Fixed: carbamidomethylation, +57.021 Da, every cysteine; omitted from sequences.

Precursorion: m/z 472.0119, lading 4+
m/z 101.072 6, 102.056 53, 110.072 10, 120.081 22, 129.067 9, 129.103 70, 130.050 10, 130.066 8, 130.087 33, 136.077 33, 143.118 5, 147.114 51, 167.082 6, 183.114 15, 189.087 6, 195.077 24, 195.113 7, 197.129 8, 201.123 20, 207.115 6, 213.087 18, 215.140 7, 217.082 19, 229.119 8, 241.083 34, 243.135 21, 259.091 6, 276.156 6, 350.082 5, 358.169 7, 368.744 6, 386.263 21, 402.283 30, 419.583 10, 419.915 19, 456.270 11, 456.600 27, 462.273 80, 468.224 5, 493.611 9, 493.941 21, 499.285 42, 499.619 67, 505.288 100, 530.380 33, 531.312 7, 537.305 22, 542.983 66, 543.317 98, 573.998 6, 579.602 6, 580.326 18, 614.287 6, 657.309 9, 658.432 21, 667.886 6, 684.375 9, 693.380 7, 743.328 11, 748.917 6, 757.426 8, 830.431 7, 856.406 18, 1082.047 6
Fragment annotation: 147.114 = y1 +K; 402.283 = y3 +VR; 530.380 = y4 +K; 658.432 = y5 +Q; 386.263 = y6++ +L; 419.583 = y10+++; 462.273 = y11+++ +Q; 757.426 = y12++ +E; 505.288 = y12+++; 542.983 = y13+++ +L; 259.091 = b2 +EE; 614.287 = b10++; 129.103 = y1-H2O; 130.087 = y1-NH3; 748.917 = y12-NH3++; 241.083 = b2-H2O; 102.056 = a1; 215.140 = int(EL-CO); 243.135 = int(EL); 499.285 = int(ELQK); 101.072 = immonium Q; 543.317 = y13+++ isotope
Top hit: EELEQREAELQKVRK (confidence 99%)
PTMs: none
Formula: C79H137N25O28
Precursor mass error: +6.4 ppm
Matched intensity: 59%
Bond coverage: 9 of 14
Source protein: Eukaryotic translation initiation factor 3 subunit A (EIF3A, Q14152)
Residues: 592-606
Protein's organism: Homo sapiens
Measured neutral mass: 1884.018 Da
Order taken from the database: R6-E9, V13-R14

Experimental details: The biological material was derived from Homo sapiens. Protein digestion was performed with trypsin. Precursor fragmentation: HCD.